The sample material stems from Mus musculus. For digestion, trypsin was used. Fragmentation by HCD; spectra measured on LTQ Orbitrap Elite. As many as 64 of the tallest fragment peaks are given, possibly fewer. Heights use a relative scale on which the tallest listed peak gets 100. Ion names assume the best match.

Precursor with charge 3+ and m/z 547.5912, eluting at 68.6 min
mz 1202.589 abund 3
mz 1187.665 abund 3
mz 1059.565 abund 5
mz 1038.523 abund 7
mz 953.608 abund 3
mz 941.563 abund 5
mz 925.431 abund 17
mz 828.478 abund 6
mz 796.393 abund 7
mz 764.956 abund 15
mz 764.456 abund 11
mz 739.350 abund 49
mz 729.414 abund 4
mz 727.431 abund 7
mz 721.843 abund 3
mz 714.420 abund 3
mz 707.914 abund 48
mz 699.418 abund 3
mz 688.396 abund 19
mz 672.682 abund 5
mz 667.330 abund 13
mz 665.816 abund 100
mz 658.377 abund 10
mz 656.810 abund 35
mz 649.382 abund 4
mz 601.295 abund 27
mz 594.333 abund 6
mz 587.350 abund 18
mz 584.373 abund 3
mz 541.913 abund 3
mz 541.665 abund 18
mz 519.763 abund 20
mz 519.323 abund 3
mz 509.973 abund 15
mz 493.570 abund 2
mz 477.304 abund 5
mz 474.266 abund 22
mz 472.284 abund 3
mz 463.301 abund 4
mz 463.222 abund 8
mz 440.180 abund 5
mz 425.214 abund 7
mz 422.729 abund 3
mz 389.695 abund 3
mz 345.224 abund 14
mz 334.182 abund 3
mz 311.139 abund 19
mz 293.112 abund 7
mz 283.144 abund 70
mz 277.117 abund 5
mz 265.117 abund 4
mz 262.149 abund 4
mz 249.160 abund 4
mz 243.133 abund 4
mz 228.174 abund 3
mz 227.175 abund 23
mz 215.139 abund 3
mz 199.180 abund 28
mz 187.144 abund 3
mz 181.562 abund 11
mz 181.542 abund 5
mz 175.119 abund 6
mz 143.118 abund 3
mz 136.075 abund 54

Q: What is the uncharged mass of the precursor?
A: 1639.752 Da, found by subtracting 1.00728 from the m/z and multiplying the difference by 3.

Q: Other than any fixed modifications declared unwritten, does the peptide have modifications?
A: Negative.

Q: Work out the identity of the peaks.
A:
| m/z | ion |
|---|---|
| 136.075 | imm(Y) |
| 175.119 | y1+ |
| 215.139 | internal IE-CO |
| 243.133 | internal IE |
| 262.149 | y2+ |
| 265.117 | internal EY-CO |
| 277.117 | internal FE |
| 283.144 | a2+ |
| 293.112 | internal EY |
| 311.139 | b2+ |
| 334.182 | y5++ |
| 389.695 | y6-H2O++ |
| 425.214 | y3+ |
| 440.180 | b3+ |
| 463.222 | y7++ |
| 519.763 | y8++ |
| 541.913 | precursor-NH3+++ |
| 601.295 | y9++ |
| 656.810 | y10-H2O++ |
| 665.816 | y10++ |
| 739.350 | y11++ |
| 796.393 | y6+ |
| 925.431 | y7+ |
| 1038.523 | y8+ |

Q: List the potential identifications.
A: YFEYIEENKYSR [confident]